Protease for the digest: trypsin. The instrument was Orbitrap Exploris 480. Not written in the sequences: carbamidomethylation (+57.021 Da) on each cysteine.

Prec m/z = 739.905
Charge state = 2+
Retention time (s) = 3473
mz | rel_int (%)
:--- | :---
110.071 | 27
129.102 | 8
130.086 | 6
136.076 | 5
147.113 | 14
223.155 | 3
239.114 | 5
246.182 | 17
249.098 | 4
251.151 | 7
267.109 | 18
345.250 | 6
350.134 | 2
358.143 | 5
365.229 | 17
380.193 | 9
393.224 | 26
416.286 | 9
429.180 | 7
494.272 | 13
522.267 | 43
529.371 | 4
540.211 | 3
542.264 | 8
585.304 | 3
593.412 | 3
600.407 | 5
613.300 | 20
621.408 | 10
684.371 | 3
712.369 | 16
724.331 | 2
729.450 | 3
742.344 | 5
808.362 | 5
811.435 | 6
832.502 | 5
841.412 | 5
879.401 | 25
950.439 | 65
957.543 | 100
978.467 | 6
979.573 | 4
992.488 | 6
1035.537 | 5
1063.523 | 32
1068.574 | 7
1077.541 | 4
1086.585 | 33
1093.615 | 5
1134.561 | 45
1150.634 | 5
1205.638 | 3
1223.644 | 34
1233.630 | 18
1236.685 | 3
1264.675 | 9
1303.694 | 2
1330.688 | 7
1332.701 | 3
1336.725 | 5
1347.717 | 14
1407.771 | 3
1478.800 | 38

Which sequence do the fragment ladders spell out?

The precursor, m/z 739.905 with charge state 2+, has neutral mass 1477.795 Da.

y ions, from the C-terminus, starting at water plus a proton (19.018):
y1 147.113: +128.095 = K
y2 246.182: +99.069 = V
y3 345.250: +99.068 = V
y4 416.286: +71.036 = A
y5 529.371: +113.085 = L/I
y6 600.407: +71.036 = A
y7 729.450: +129.043 = E
y9 957.543: +228.093 = a gap that could be D + L/I, or E + V, or M + P, or N + N
y10 1086.585: +129.042 = E
y11 1223.644: +137.059 = H
y12 1336.725: +113.081 = L/I
y13 1407.771: +71.046 = A
From the last y ion to the whole peptide (MH+): 71.03 = A

b ladder, read from the N-terminal end, beginning with a proton (1.007):
b? 393.224: +392.217 = a gap, not read here
b? 522.267: +129.043 = E
b? 879.401: +357.134 = a gap, not read here
b? 950.439: +71.038 = A
b? 1063.523: +113.084 = L/I
b? 1134.561: +71.038 = A
b? 1233.630: +99.069 = V
b? 1332.701: +99.071 = V
From the end of the b ladder to the whole peptide (MH+, less water): 128.09 = K

So far the sequence reads AALHE{228.093}EALAVVK, with masses in place of the unread parts. I and L are not distinguished.

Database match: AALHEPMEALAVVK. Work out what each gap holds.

228.093 = PM (calculated 228.093)
Total: 1477.796 Da calculated, 1477.795 Da from the precursor.

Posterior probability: 99%
Labelled peaks:
  957.543 y9
  950.439 b9
  1134.561 b11
  522.267 b5
  1478.800 precursor
  1223.644 y11
  1086.585 y10
  1063.523 b10
  110.071 H immonium
  393.224 b4
  879.401 b8
  613.300 int(PMEALA)
  1233.630 b12
  267.109 int(HE)
  246.182 y2
  365.229 y7²⁺
  147.113 y1
  494.272 a5
  416.286 y4
  380.193 int(LHE)
  129.102 y1-H2O
  542.264 int(PMEAL)
  429.180 int(PMEA)
  251.151 int(LH)
  1068.574 y10-H2O
  345.250 y3
  130.086 y1-NH3
  239.114 int(HE-CO)
  1336.725 y12
  358.143 int(EPM)
  600.407 y6
  249.098 int(HE-H2O)
  529.371 y5
  223.155 int(LH-CO)
  729.450 y7
  1332.701 b13
  1205.638 y11-H2O
  1407.771 y13